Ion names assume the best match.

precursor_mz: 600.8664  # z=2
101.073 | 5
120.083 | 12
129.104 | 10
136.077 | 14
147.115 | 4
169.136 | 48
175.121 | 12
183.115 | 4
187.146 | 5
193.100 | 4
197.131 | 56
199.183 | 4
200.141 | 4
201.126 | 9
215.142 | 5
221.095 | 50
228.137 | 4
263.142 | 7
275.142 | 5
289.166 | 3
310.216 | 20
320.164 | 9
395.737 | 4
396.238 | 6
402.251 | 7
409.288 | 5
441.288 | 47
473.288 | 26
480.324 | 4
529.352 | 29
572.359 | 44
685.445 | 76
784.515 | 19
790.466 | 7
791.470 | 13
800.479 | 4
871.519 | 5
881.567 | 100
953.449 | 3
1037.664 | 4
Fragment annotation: y1 (175.12), y2 (289.17), y3 (402.25), y4 (473.29), y5 (572.36), y6 (685.45), y7 (784.52), y8 (881.57), y8(2+) (441.29), y10 (1037.66), b2 (221.10), b3 (320.16), a2 (193.10), int. VP-28 (169.14), int. VP (197.13), int. IN-28 (200.14), int. IN (228.14), int. PVI (310.22), int. VPVI (409.29), int. PVIVA (480.32), Imm-Y (136.08)
Leading candidate: YGVPVIVAINR (99%)
Modifications: none
Theoretical neutral mass: 1199.7026 Da
Mass error: +13.0 ppm
Residues whose order the peaks leave open: none

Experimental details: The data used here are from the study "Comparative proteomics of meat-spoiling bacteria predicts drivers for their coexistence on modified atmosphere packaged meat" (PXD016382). Sample conditions: material: bacterial cells; medium: meat simulation medium; time: exponential growth phase. Digest: trypsin. The fragmentation method was HCD, and the measurements were made on Q Exactive HF-X.